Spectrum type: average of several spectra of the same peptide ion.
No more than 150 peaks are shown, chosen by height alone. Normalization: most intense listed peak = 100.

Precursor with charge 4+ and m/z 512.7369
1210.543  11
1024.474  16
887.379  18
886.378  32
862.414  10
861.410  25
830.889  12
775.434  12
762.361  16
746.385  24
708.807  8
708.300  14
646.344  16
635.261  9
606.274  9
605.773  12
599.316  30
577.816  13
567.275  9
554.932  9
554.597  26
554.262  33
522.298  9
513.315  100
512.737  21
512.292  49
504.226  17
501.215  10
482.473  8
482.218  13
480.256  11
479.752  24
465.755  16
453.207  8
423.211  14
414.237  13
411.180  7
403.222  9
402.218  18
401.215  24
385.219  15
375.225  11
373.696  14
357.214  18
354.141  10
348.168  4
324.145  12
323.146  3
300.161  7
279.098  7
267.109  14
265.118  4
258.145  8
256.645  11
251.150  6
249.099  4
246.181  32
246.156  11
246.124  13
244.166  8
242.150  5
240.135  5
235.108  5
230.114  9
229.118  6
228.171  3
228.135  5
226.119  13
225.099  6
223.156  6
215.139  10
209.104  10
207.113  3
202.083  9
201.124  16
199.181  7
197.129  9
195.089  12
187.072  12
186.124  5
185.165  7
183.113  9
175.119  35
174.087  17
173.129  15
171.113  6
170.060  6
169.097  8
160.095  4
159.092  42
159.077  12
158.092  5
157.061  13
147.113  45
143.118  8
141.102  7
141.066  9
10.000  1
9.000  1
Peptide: NSWHANKGEYDFSHEVK - 99%
Modified residues: none
Chemical formula: C91H126N26O29
Calculated monoisotopic mass: 2046.9184 Da
Backbone bonds with an ion: 11 of 16
Protein: D-2-hydroxyglutarate dehydrogenase (ydiJ, P77748)
Residues: 651-667
Residues whose order the peaks leave open: N1-S2, A5-K7, G8-Y10
Fragment assignments: 147.113: y1 | 246.181: y2 | 375.225: y3 | 256.645: y4++ | 599.316: y5 | 300.161: y5++ | 746.385: y6 | 373.696: y6++ | 861.410: y7 | 1210.543: y10 | 605.773: y10++ | 762.361: y13++ | 830.889: y14++ | 554.262: y14+++ | 202.083: b2 | 228.171: y2-H2O | 357.214: y3-H2O | 504.226: b9-NH3++ | 174.087: a2 | 512.737: precursor++++ | 1024.474: precursor++ | 323.146: HAN internal | 354.141: SHE internal | 411.180: SWH internal | 453.207: SHEV internal | 482.218: SWHA internal | 501.215: FSHE internal | 159.092: imm(W) | 160.095: imm(W) isotope | 554.597: y14+++ isotope | 554.932: y14+++ 2nd isotope | 606.274: y10++ isotope | 862.414: y7 isotope

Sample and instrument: Species of origin: Escherichia coli. Peptides were fragmented with HCD.